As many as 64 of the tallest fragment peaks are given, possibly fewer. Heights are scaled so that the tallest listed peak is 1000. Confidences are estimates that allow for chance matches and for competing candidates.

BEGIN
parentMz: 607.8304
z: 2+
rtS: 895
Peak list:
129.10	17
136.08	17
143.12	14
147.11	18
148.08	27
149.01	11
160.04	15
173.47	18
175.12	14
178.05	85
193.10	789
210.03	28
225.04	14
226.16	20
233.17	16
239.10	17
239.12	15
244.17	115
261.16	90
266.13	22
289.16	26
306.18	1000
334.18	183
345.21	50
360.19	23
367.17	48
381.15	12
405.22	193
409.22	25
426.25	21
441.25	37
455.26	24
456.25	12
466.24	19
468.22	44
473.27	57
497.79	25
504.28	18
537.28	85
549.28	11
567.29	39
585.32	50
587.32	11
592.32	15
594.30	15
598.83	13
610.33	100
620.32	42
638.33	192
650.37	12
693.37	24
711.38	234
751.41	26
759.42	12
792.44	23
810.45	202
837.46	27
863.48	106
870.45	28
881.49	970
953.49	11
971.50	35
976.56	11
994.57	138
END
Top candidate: (cam)-YIAVTHQTPK [75%]
Measured neutral mass: 1213.646 Da
Annotation: 147.11 -> y1+, 244.17 -> y2+, 345.21 -> y3+, 473.27 -> y4+, 610.33 -> y5+, 711.38 -> y6+, 810.45 -> y7+, 881.49 -> y8+, 441.25 -> y8++, 994.57 -> y9+, 497.79 -> y9++, 334.18 -> b2+, 405.22 -> b3+, 504.28 -> b4+, 870.45 -> b7+, 971.50 -> b8+, 129.10 -> y1-H2O+, 226.16 -> y2-H2O+, 455.26 -> y4-H2O+, 456.25 -> y4-NH3+, 592.32 -> y5-H2O+, 693.37 -> y6-H2O+, 792.44 -> y7-H2O+, 863.48 -> y8-H2O+, 976.56 -> y9-H2O+, 587.32 -> b5-H2O+, 953.49 -> b8-H2O+, 193.10 -> a1+, 306.18 -> a2+, 598.83 -> precursor-H2O++, 239.12 -> int(TH), 266.13 -> int(HQ), 367.17 -> int(THQ), 409.22 -> int(AVTH), 466.24 -> int(VTHQ), 468.22 -> int(THQT), 136.08 -> immonium Y

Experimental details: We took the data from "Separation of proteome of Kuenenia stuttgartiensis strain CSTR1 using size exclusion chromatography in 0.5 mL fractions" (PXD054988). The sample comes from Candidatus Kuenenia stuttgartensis. Proteins were proteolysed with trypsin. Peptides were fragmented with HCD and the spectra were recorded on Orbitrap Fusion.